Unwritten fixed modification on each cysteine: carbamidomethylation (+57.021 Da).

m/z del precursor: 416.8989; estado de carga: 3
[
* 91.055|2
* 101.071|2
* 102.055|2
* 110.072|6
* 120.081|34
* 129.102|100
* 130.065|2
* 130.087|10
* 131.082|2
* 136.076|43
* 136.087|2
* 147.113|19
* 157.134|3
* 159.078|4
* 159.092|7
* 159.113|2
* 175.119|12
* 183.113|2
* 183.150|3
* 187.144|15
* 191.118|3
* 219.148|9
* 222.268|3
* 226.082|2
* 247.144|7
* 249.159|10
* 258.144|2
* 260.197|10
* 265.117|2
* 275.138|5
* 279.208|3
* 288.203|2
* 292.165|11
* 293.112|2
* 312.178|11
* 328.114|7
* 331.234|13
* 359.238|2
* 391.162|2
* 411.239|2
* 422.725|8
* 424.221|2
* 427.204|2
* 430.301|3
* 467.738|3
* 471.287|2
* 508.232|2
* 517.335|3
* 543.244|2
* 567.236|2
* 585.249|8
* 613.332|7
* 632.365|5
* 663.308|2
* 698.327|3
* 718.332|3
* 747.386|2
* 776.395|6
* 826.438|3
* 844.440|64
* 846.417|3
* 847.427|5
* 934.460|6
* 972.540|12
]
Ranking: {"LYKPDDSVALK": 0.99}
Molecular formula: C57H93N13O18
Calculated mass: 1247.6762 Da
Bonds covered: 9 of 10
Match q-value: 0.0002
Taxon: Sordaria macrospora
Matched peaks: y1-H2O at 129.102 | y1-NH3 at 130.087 | Imm-Y at 136.076 | y1 at 147.113 | a2 at 249.159 | internal SVA at 258.144 | y2 at 260.197 | internal PDD at 328.114 | y3 at 331.234 | y8++ at 422.725 | y4 at 430.301 | y5 at 517.335 | internal PDDSVA at 585.249 | y6 at 632.365 | y7 at 747.386 | y8-H2O at 826.438 | y8 at 844.440 | y9 at 972.540

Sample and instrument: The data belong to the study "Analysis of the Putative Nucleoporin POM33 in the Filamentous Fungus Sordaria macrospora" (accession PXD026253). Organism(s): Sordaria macrospora. Sample conditions: material: mycelium; medium: biomalt maize medium (BMM), liquid; time: 3 days growth; extract: anti-TagRFP-T pulldown, in-gel tryptic digest. Proteins were proteolysed with trypsin. The mass spectrometer used for acquisition was Q Exactive HF. Multiply charged fragments may be listed at their singly charged m/z, since the data were charge-deconvoluted.